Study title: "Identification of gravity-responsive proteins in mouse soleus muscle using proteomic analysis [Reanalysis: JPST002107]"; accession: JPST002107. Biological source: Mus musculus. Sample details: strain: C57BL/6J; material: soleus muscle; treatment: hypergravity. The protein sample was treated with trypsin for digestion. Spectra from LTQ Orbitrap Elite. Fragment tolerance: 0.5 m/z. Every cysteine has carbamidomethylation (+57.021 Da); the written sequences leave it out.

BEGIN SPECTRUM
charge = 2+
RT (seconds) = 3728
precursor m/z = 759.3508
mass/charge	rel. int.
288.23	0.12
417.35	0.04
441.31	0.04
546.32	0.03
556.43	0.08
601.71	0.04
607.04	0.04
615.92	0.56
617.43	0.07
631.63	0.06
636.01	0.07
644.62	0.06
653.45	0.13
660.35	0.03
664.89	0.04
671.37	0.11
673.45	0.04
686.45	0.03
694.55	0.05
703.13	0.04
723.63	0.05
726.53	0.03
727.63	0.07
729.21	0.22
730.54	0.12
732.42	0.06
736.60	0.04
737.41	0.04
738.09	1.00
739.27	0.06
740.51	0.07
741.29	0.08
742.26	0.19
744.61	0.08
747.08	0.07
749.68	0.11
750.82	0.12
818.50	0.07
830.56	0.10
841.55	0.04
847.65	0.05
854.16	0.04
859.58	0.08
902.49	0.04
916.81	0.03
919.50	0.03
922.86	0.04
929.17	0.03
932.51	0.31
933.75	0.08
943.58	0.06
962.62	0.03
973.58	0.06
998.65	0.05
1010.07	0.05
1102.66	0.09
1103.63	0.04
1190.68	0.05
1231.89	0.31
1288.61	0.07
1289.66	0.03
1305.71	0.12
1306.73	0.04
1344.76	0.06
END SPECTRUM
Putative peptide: LVDSK[+43.0058]NFDDYMK [0.90]
Formula: C66H100N16O23S | Mass error: +0.2 ppm | Backbone bonds with an ion: 8 of 11 | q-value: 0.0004 | Protein: Fatty acid-binding protein, heart (Fabp3, P11404) | Taxon: Mus musculus | Residues the ladder does not order: S4-K5, Y10-K12
Fragment annotation:
ion	m/z
y3	441.31
y4	556.43
y5	671.37
y6	818.50
y7	932.51
y9	1190.68
y10	1305.71
y11(2+)	703.13
b7	847.65
b8	962.62
y10-NH3	1288.61
b7-NH3	830.56
y10(2+) or y5-H2O	653.45
y10-NH3+i	1289.66
y10+i	1306.73